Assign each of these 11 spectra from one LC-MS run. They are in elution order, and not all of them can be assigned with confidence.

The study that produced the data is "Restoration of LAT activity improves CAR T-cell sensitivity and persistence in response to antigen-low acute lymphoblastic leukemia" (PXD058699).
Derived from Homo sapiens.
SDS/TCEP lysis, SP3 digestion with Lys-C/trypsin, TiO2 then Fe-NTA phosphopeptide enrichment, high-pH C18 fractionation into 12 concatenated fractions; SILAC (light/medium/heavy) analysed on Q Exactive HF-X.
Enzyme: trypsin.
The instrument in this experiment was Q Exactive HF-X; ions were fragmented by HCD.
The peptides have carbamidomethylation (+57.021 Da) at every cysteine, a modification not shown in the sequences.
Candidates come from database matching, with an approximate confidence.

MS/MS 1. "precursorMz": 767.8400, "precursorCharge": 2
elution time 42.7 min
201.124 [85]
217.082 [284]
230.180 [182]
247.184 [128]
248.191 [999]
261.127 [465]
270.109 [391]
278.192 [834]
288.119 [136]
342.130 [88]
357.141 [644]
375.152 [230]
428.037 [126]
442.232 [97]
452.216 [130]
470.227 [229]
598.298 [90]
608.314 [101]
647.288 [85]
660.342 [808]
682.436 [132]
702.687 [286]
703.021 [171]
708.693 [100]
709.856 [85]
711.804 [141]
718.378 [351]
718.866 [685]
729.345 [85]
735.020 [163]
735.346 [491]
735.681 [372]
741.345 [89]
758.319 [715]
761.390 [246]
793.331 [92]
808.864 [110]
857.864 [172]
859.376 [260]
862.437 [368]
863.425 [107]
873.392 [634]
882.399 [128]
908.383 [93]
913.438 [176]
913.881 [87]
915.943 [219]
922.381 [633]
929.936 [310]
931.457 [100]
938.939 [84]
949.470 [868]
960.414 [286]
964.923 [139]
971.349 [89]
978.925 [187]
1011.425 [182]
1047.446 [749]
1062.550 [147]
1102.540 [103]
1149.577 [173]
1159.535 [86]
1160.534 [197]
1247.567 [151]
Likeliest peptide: DTASLSTTPSES(ph)PR(+6)
Probability: 0.95
Theoretical neutral mass: 1533.6655 Da
Assignments: 278.192 y2, 758.319 y6, 960.414 y8, 1047.446 y9, 1160.534 y10, 1247.567 y11, 217.082 b2, 288.119 b3, 375.152 b4, 660.342 y6-H3PO4, 761.390 y7-H3PO4, 862.437 y8-H3PO4, 949.470 y9-H3PO4, 1062.550 y10-H3PO4, 1149.577 y11-H3PO4, 270.109 b3-H2O, 357.141 b4-H2O, 470.227 b5-H2O, 201.124 internal-SL

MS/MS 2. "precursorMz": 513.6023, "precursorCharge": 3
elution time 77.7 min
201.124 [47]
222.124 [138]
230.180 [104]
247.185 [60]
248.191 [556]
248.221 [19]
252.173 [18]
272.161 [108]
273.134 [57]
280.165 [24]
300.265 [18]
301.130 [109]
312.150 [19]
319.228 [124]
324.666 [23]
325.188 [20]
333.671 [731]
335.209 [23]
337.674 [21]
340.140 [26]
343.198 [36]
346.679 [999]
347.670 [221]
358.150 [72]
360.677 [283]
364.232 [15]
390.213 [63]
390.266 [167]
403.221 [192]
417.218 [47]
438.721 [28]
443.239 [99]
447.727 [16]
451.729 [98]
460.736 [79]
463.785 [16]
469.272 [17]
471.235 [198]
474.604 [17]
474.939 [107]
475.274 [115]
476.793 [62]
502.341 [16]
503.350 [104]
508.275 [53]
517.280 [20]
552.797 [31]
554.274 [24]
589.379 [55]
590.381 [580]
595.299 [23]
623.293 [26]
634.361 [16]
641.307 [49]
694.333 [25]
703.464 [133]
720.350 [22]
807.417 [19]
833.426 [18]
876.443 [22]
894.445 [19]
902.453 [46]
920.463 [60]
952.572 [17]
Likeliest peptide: HYGITS(ph)PISLAAPK(+4)
Probability: 0.80
Close rivals: HYGIT(ph)SPISLAAPK(+4) (prob. 0.20)
The fragments leave the site open.
Assignments, assuming the first: 248.191 y2, 319.228 y3, 390.266 y4, 503.350 y5, 590.381 y6, 703.464 y7, 301.130 b2, 358.150 b3, 471.235 b4, 230.180 y2-H2O, 340.140 b3-H2O, 554.274 b5-H2O, 641.307 b6-H3PO4, 273.134 a2, 443.239 a4, 272.161 internal-GIT, 343.198 internal-SLAA

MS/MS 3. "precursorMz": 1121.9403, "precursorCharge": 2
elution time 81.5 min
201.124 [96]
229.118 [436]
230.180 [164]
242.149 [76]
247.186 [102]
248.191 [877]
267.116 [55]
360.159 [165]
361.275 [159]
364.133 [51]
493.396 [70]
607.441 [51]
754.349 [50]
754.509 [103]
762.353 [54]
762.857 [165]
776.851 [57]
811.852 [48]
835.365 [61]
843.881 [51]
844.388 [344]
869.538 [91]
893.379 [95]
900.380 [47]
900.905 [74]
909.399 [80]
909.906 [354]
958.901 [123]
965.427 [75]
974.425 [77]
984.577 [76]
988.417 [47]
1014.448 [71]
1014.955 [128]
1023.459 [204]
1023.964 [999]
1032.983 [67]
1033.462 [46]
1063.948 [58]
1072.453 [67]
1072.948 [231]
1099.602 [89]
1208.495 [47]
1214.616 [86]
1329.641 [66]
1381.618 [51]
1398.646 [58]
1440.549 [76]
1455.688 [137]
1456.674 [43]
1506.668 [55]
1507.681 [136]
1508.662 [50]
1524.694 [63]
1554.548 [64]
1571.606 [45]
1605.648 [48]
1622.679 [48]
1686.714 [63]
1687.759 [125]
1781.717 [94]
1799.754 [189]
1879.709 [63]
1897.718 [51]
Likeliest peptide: VEMYS(ph)GS(ph)DDDDDFNK(+4)LPK(+4)
Probability: 0.98
Theoretical neutral mass: 2241.8666 Da
Assignments: 248.191 y2, 361.275 y3, 493.396 y4, 607.441 y5, 754.509 y6, 869.538 y7, 1099.602 y9, 1214.616 y10, 1329.641 y11, 229.118 b2, 360.159 b3, 230.180 y2-H2O, 1455.688 y13-H3PO4, 1622.679 y14-H3PO4, 811.852 y14-H3PO4++, 893.379 y15-H3PO4++, 958.901 y16-H3PO4++, 1897.718 b16-H3PO4, 201.124 a2, 1072.948 precursor-H3PO4++

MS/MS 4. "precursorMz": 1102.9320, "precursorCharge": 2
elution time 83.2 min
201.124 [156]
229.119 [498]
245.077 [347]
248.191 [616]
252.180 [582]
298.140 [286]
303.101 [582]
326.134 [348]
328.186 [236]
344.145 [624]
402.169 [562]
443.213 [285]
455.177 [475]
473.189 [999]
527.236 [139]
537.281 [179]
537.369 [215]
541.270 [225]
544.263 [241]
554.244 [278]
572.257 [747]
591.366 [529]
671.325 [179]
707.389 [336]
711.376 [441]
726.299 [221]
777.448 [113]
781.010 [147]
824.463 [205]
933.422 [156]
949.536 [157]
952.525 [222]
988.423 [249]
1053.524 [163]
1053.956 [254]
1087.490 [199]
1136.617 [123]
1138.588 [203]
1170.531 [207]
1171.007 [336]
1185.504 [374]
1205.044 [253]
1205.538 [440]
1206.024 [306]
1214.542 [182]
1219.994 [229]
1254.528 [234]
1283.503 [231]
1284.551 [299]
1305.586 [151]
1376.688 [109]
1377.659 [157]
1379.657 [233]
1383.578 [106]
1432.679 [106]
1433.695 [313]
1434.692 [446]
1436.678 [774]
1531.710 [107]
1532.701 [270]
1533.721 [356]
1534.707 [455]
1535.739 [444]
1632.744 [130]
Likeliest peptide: MPQDGS(ph)DDEDEEWPTLEK(+4)
Probability: 0.60
Close rivals: other (prob. 0.40)
Assignments: 591.366 y5, 777.448 y6, 988.423 y17-H3PO4++, 1053.956 precursor-H3PO4++

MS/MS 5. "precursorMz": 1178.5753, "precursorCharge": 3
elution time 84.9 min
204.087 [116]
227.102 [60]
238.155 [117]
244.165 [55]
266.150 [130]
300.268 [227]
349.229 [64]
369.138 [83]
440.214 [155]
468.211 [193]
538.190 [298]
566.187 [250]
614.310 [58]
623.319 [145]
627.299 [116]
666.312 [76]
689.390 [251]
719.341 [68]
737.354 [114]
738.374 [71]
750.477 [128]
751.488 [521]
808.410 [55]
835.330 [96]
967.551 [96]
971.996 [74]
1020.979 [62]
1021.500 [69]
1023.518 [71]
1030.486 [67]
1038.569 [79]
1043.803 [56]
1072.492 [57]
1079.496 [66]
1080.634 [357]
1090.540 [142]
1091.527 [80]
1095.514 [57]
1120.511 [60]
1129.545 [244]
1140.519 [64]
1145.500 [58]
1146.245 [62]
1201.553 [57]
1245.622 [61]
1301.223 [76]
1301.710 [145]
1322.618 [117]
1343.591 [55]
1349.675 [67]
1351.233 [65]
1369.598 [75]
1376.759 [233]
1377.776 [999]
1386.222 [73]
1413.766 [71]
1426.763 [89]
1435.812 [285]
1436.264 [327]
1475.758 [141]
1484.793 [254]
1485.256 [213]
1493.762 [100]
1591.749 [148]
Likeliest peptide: SDS(ph)PVPTAPTSGGPK(+4)PS(ph)TASAVPELATDPELEK(+4)K(+4)
Probability: 0.15
Close rivals: SDS(ph)PVPTAPTSGGPK(+4)PSTAS(ph)AVPELATDPELEK(+4)K(+4) (prob. 0.15); S(ph)DSPVPTAPTSGGPK(+4)PSTAS(ph)AVPELATDPELEK(+4)K(+4) (prob. 0.10); S(ph)DSPVPTAPTSGGPK(+4)PS(ph)TASAVPELATDPELEK(+4)K(+4) (prob. 0.10); other (prob. 0.50)
The fragments leave the site open.
Assignments, assuming the first: 751.488 y6, 967.551 y8, 1377.776 y12, 689.390 y12++, 1436.264 y28++, 1484.793 y29++, 566.187 b5, 835.330 b8, 1301.223 y26-H3PO4++, 1435.812 y29-H3PO4++, 1475.758 y29-H2O++, 369.138 b4-H3PO4, 468.211 b5-H3PO4, 666.312 b7-H3PO4, 737.354 b8-H3PO4, 1079.496 b12-H3PO4, 627.299 internal-PELATD

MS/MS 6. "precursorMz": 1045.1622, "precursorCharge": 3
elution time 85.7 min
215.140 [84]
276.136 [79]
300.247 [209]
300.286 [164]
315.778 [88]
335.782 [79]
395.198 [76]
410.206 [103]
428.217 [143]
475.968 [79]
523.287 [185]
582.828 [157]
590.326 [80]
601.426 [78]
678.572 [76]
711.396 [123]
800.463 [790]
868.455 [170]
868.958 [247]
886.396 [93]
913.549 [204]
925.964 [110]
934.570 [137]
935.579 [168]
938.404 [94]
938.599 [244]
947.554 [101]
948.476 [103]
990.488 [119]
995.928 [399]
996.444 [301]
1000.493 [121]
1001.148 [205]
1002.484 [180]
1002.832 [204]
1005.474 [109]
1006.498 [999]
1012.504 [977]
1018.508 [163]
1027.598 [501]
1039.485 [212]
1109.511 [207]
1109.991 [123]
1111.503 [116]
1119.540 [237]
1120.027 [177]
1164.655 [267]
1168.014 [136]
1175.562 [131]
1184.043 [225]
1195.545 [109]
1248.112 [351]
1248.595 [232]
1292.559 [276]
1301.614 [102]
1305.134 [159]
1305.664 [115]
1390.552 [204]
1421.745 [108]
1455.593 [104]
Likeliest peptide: TGSS(ph)LLKEEEEDGQEGSIHNLPLVTSQR
Probability: 0.45
Close rivals: TGS(ph)SLLKEEEEDGQEGSIHNLPLVTSQR (prob. 0.30); T(ph)GSSLLKEEEEDGQEGSIHNLPLVTSQR (prob. 0.20)
The fragments leave the site open.
Assignments, assuming the first: 590.326 y5, 800.463 y7, 913.549 y8, 1027.598 y9, 1164.655 y10, 582.828 y10++, 711.396 y13++, 868.455 y16++, 925.964 y17++, 990.488 y18++, 1119.540 y20++, 1184.043 y21++, 1248.112 y22++, 1455.593 b13, 1175.562 y21-NH3++, 428.217 b5-H3PO4, 1012.504 precursor-H3PO4+++, 1039.485 precursor-NH3+++, 868.958 y16++ isotope

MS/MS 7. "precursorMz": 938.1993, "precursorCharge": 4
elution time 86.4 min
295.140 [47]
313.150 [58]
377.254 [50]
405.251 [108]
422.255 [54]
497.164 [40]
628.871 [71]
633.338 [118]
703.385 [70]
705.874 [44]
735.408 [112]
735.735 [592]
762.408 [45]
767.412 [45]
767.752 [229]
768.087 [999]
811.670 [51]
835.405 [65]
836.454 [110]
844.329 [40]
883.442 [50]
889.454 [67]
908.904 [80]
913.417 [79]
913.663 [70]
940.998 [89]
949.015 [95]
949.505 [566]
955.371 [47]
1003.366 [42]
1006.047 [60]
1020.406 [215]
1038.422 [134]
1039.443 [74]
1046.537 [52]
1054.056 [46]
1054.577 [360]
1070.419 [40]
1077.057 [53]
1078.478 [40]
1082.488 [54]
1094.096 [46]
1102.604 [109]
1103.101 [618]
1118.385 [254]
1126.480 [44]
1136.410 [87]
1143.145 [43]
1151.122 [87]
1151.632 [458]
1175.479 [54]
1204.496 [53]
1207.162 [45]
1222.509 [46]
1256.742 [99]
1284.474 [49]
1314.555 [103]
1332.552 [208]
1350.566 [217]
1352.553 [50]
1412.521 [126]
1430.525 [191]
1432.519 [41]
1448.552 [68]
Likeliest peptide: EVS(ph)LMHDEDPSQPPPLPEGTQEPHLLR(+6)PDAAEK(+4)
Probability: 0.90
Theoretical neutral mass: 3748.7689 Da
Assignments: 422.255 y4, 1256.742 y11, 628.871 y11++, 836.454 y15++, 949.505 y17++, 633.338 y17+++, 1006.047 y18++, 1054.577 y19++, 703.385 y19+++, 1103.101 y20++, 735.735 y20+++, 1151.632 y21++, 768.087 y21+++, 1136.410 b9, 1448.552 b12, 940.998 y17-NH3++, 1094.096 y20-H2O++, 1003.366 b8-H2O, 1038.422 b9-H3PO4, 1118.385 b9-H2O, 1222.509 b11-H3PO4, 1350.566 b12-H3PO4, 1430.525 b12-H2O, 295.140 internal-PSQ-H2O, 313.150 internal-PSQ, 405.251 internal-PPPL, 497.164 internal-HDED

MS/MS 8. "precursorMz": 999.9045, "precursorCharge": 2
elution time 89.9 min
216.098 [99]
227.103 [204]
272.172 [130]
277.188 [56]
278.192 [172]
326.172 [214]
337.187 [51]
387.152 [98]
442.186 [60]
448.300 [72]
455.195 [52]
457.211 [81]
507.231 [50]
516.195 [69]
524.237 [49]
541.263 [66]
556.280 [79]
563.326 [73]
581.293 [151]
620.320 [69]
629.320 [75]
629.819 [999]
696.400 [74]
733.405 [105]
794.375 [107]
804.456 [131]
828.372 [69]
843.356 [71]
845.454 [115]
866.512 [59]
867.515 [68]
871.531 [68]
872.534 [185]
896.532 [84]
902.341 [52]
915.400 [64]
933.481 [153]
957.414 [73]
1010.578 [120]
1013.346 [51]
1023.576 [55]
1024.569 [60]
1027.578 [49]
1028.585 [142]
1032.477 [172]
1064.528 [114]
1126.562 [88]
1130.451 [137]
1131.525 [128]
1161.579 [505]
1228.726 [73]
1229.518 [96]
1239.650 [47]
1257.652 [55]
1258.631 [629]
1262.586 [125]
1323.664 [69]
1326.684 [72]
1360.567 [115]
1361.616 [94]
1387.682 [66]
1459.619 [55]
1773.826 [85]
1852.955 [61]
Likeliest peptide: TNPEVMVVES(ph)DLS(ph)DDGK(+4)
Probability: 0.90
Theoretical neutral mass: 1997.7880 Da
Assignments: 216.098 b2, 442.186 b4, 541.263 b5, 507.231 y5-H3PO4, 620.320 y6-H3PO4, 902.341 y8-H3PO4, 516.195 y9-H3PO4++, 1130.451 y10-H3PO4, 1229.518 y11-H3PO4, 1360.567 y12-H3PO4, 1459.619 y13-H3PO4, 843.356 y15-H3PO4++, 524.237 b5-NH3

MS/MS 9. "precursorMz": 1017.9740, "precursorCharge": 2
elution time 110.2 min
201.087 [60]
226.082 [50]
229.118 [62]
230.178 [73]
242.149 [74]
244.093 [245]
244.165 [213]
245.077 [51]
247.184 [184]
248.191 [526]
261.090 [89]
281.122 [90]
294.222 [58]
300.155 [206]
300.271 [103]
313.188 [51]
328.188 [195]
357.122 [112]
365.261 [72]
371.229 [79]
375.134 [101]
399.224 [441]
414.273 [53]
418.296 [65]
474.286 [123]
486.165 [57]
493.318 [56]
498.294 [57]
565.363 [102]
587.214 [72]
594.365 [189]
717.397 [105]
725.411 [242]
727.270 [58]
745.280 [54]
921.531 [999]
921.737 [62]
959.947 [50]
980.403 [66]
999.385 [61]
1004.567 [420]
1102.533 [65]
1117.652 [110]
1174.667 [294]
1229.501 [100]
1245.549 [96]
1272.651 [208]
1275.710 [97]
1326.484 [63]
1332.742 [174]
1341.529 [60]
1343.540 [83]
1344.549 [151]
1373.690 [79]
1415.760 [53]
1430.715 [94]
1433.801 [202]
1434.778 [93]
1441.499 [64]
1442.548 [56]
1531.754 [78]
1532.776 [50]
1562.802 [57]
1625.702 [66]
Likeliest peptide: ENMETGTGLT(ph)PVMTQALR(+6)
Probability: 0.99
Theoretical neutral mass: 2033.9259 Da
Assignments: 294.222 y2, 365.261 y3, 493.318 y4, 594.365 y5, 725.411 y6, 921.531 y8, 1102.533 y9, 1272.651 y11, 1373.690 y12, 1430.715 y13, 1531.754 y14, 244.093 b2, 375.134 b3, 1004.567 y9-H3PO4, 1117.652 y10-H3PO4, 1174.667 y11-H3PO4, 1275.710 y12-H3PO4, 1332.742 y13-H3PO4, 1433.801 y14-H3PO4, 717.397 y14-H3PO4++, 1562.802 y15-H3PO4, 226.082 b2-H2O, 357.122 b3-H2O, 486.165 b4-H2O, 587.214 b5-H2O, 745.280 b7-H2O, 261.090 internal-ME, 313.188 internal-QAL

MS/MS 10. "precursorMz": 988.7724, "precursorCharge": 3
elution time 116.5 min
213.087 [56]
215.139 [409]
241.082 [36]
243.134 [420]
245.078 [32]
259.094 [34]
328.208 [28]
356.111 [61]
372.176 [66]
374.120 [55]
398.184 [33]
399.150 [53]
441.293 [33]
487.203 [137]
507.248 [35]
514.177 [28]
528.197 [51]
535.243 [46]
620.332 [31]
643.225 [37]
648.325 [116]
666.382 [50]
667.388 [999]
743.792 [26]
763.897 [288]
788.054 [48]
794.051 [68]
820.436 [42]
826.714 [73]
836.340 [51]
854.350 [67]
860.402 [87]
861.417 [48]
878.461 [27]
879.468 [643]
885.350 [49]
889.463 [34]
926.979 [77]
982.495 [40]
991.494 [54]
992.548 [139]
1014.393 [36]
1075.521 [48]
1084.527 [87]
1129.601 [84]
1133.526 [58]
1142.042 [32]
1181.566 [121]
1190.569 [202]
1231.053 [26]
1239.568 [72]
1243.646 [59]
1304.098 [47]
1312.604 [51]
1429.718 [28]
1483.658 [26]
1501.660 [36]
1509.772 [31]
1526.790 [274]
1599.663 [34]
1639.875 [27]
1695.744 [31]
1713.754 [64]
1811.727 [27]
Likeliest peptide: LEEDPDGEEGS(ph)SIPWNHLPDPEIFR(+6)
Probability: 0.55
Close rivals: LEEDPDGEEGSS(ph)IPWNHLPDPEIFR(+6) (prob. 0.45)
The fragments leave the site open.
Assignments, assuming the first: 328.208 y2, 441.293 y3, 667.388 y5, 879.468 y7, 992.548 y8, 1129.601 y9, 1243.646 y10, 1429.718 y11, 1526.790 y12, 763.897 y12++, 1639.875 y13, 820.436 y13++, 1133.526 y19++, 1239.568 y21++, 243.134 b2, 372.176 b3, 487.203 b4, 885.350 b8, 1014.393 b9, 1509.772 y12-NH3, 926.979 y16-H3PO4++, 991.494 y17-H3PO4++, 1084.527 y19-H3PO4++, 1142.042 y20-H3PO4++, 1190.569 y21-H3PO4++, 1231.053 y21-NH3++, 1312.604 y23-H3PO4++, 215.139 a2, 213.087 internal-DP, 241.082 internal-EE-H2O, 245.078 internal-ED, 259.094 internal-EE, 356.111 internal-EED-H2O, 374.120 internal-EED, 398.184 internal-PWN, 399.150 internal-PDGE, 528.197 internal-PDGEE, 535.243 internal-PWNH, 648.325 internal-PWNHL

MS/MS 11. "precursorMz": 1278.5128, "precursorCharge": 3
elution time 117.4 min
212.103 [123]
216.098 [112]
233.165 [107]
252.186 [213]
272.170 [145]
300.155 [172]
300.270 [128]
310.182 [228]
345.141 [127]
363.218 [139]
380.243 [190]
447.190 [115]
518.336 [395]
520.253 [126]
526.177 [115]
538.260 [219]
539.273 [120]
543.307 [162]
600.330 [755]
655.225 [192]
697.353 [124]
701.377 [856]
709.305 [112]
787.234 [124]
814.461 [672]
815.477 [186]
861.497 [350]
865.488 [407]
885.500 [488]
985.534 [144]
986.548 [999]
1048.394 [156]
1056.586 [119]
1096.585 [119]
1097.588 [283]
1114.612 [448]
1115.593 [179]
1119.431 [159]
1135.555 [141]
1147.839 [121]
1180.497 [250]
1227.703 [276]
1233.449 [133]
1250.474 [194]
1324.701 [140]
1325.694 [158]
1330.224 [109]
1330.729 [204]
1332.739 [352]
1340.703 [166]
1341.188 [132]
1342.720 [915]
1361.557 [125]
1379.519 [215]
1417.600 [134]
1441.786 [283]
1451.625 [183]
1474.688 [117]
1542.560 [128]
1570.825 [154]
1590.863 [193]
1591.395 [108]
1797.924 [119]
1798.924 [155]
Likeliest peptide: GELM(ox)ENDQDAMEYS(ph)S(ph)EEEEVDLQTALTGYQTK(+4)
Probability: 0.65
Close rivals: GELM(ox)ENDQDAMEY(ph)SS(ph)EEEEVDLQTALTGYQTK(+4) (prob. 0.20); GELM(ox)ENDQDAMEY(ph)S(ph)SEEEEVDLQTALTGYQTK(+4) (prob. 0.15)
The fragments leave the site open.
Assignments, assuming the first: 252.186 y2, 380.243 y3, 543.307 y4, 600.330 y5, 701.377 y6, 814.461 y7, 885.500 y8, 986.548 y9, 1114.612 y10, 1227.703 y11, 1342.720 y12, 1441.786 y13, 1570.825 y14, 300.155 b3, 447.190 b4, 1048.394 b9, 1119.431 b10, 1250.474 b11, 1379.519 b12, 1542.560 b13, 363.218 y3-NH3, 1096.585 y10-H2O, 1097.588 y10-NH3, 1324.701 y12-H2O, 1325.694 y12-NH3, 1233.449 b11-NH3